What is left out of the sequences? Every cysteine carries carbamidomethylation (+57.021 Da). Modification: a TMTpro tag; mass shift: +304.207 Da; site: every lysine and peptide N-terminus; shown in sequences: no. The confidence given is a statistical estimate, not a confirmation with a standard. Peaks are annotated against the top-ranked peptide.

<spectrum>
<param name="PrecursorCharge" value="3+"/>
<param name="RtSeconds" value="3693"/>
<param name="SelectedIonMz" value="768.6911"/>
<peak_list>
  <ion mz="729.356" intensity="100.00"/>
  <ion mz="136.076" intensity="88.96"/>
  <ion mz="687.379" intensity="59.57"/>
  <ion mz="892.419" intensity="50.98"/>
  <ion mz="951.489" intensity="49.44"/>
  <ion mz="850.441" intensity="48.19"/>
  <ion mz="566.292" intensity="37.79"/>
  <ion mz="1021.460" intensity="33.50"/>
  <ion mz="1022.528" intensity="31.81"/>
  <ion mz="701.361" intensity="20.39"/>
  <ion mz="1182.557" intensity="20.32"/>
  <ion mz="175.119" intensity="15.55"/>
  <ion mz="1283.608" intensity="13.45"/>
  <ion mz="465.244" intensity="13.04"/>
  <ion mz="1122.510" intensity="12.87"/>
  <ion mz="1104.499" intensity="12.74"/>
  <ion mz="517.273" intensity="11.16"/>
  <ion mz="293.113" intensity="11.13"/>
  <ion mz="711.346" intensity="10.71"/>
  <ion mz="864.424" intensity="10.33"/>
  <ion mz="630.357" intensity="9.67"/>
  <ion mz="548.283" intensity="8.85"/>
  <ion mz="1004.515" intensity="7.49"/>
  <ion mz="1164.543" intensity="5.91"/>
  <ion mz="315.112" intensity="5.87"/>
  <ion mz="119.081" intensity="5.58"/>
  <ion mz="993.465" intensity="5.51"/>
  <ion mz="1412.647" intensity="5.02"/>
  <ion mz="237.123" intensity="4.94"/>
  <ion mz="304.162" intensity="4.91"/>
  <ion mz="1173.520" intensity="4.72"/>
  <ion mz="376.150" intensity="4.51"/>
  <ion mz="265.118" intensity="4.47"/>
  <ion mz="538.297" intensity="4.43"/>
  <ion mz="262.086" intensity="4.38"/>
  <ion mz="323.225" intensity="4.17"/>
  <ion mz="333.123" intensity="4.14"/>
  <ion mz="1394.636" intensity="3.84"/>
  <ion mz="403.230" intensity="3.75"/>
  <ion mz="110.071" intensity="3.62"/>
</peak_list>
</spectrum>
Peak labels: 175.119 y1+ | 304.162 y2+ | 403.230 y3+ | 517.273 y4+ | 630.357 y5+ | 687.379 y6+ | 850.441 y7+ | 951.489 y8+ | 1022.528 y9+ | 1182.557 y10+ | 1283.608 y11+ | 1412.647 y12+ | 465.244 b1+ | 566.292 b2+ | 729.356 b3+ | 892.419 b4+ | 1021.460 b5+ | 1122.510 b6+ | 1004.515 y9-H2O+ | 1164.543 y10-H2O+ | 1394.636 y12-H2O+ | 548.283 b2-H2O+ | 711.346 b3-H2O+ | 1104.499 b6-H2O+ | 538.297 a2+ | 701.361 a3+ | 864.424 a4+ | 993.465 a5+ | 237.123 internal TY-CO | 262.086 internal TC | 265.118 internal TY | 293.113 internal YE | 315.112 internal TCA-H2O | 333.123 internal TCA | 136.076 Y immonium
Possible sequences: {"CTYYETCATYGLNVER": "99%"}
Modifications: only the fixed ones
Precursor mass error: -0.4 ppm
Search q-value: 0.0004

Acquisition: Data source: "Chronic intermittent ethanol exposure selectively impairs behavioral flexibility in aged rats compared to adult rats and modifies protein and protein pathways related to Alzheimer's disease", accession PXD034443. Sample organism: Rattus norvegicus. Conditions of this sample: material: hippocampus; time: young adult (8 weeks old at start); tmt mix: ethanol gavage and water gavage rats; fraction: 19. The proteins underwent trypsin digestion. The data come from Q Exactive HF.